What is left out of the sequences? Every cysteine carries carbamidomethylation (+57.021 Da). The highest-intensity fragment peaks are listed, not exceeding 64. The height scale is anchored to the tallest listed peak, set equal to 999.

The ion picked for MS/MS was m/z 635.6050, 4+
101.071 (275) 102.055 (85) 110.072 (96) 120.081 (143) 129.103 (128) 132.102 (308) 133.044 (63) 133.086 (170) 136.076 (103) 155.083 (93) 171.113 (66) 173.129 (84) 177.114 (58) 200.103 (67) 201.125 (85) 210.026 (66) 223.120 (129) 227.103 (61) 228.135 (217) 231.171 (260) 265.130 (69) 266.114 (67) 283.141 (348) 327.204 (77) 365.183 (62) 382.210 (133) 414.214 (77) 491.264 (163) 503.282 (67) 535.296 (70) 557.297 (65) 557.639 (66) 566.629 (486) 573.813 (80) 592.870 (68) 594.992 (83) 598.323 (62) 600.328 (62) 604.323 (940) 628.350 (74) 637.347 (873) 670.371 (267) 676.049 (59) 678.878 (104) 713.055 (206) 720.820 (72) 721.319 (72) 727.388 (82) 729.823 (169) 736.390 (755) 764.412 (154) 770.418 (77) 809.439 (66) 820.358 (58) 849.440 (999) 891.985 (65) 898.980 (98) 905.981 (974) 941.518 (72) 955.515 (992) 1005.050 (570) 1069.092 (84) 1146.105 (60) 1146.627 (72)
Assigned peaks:
132.102: y1
231.171: y2
809.439: y21 3+
678.878: b11 2+
736.390: b12 2+
491.264: b12 3+
849.440: b14 2+
566.629: b14 3+
905.981: b15 2+
604.323: b15 3+
955.515: b16 2+
637.347: b16 3+
1005.050: b17 2+
670.371: b17 3+
713.055: b18 3+
770.418: b20 3+
727.388: b12-H2O 2+
173.129: int(TV-CO)
200.103: int(QA)
201.125: int(TV)
227.103: int(PE)
228.135: int(VQ)
327.204: int(VVQ)
101.071: immonium Q
102.055: immonium E
Possible identities:
1. LRMVQSKRDIEDPEIVVQATVL [0.99]
Modifications: none
Formula: C110H191N31O35S
Calculated mass: 2538.3840 Da
Precursor error: +2.7 ppm
Backbone bonds with an ion: 10 of 21
Organism: Homo sapiens
Observed mass: 2538.391 Da

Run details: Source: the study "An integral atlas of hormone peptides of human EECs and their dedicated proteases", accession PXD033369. This one is from Homo sapiens. Lysates: urea lysis, methanol/chloroform peptide extraction; supernatants acidified. Reduction/alkylation, Oasis HLB SPE. Nano-LC C18 (Poroshell 50 cm), 95 min gradient, Orbitrap Exploris 480 DDA, stepped HCD. Conditions of this sample: genotype: wild type. No enzymatic digestion preceded the measurement of these peptides. The spectra were recorded on Orbitrap Exploris 480.